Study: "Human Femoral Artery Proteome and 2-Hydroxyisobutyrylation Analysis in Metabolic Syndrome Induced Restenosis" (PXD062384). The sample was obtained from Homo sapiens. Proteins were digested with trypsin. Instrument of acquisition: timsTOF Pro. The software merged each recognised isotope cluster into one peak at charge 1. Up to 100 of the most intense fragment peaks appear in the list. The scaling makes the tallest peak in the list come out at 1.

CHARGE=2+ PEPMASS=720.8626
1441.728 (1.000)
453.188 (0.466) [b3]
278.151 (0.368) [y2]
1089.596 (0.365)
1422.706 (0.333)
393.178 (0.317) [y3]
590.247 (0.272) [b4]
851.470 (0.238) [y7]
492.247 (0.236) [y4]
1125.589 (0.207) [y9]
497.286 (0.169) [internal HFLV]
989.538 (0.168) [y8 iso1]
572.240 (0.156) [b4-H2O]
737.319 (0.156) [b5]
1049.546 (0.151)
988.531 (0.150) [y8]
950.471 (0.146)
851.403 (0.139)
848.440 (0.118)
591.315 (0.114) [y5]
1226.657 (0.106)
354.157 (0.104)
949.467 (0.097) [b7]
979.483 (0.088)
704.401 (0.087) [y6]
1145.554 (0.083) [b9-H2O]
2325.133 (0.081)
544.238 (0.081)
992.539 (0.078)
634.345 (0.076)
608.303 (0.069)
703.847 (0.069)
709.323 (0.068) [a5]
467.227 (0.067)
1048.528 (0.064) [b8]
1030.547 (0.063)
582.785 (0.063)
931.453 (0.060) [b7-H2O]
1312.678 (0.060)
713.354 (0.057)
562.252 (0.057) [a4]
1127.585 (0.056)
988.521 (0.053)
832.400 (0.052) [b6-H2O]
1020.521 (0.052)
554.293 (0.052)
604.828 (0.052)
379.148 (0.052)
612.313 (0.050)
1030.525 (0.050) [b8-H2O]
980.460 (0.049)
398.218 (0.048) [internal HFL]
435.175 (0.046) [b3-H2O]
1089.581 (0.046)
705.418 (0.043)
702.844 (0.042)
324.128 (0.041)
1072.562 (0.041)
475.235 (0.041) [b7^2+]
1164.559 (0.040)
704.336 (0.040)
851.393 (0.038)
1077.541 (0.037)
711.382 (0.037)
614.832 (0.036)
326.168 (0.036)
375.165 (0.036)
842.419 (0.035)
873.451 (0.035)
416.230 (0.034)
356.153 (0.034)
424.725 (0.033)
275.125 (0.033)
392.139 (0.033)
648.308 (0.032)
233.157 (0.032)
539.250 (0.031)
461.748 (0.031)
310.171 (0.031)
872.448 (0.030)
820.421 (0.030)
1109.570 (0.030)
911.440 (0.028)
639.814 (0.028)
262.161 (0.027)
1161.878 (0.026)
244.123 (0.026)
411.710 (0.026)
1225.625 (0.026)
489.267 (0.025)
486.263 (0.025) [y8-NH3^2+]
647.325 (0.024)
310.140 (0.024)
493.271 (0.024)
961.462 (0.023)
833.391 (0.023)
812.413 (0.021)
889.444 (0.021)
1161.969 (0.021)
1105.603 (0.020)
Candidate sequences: {"EWHHFLVVN[+0.9840]MK": "high"}
PTMs: deamidation on N9; Monoisotopic mass: 1439.7020 Da; Explained intensity: 42%; Taxon: Homo sapiens; Observed mass: 1439.711 Da; Residues the ladder does not order: E1-W2, M10-K11